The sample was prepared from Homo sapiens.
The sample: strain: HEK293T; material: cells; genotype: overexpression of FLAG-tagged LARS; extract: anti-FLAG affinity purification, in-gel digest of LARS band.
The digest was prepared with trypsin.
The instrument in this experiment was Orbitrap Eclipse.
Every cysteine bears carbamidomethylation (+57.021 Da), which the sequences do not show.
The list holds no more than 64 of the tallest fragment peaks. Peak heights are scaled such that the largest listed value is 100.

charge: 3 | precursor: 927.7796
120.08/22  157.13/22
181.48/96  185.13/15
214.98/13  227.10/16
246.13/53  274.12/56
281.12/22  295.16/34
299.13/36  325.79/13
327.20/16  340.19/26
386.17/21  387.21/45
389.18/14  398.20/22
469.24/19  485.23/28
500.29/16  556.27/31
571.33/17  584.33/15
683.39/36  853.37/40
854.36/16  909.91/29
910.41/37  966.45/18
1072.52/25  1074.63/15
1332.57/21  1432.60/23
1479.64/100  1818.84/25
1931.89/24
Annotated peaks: 1479.64 is b12; 274.12 is b2; 246.13 is a2; 387.21 is b3; 853.37 is b14^2; 910.41 is b15^2 M+1; 299.13 is internal PSN; 295.16 is y2; 909.91 is b15^2; 340.19 is internal PEL; 1931.89 is b16; 157.13 is internal LA-CO; 120.08 is F immonium; 281.12 is internal PSN-H2O; 398.20 is internal PSNV; 1332.57 is b11; 386.17 is internal SPSN; 469.24 is internal PSNVA; 966.45 is b16^2; 571.33 is b5; 227.10 is internal PE; 500.29 is b4; 185.13 is internal LA
Possible sequences:
1. CLLLASFDHCDFPELLSPSNVAIY - fairly confident, 90%
Modified residues: only the fixed ones
Molecular formula: C126H189N29O38S2
Theoretical neutral mass: 2780.3190 Da
Error: -0.7 ppm
Protein match: COP9 signalosome complex subunit 1 (GPS1, Q13098)
Position in protein: 269-292
Precursor neutral mass: 2780.317 Da
Residues the ladder does not order: C1-L2, S6-D11, P13-E14, S17-A22, I23-Y24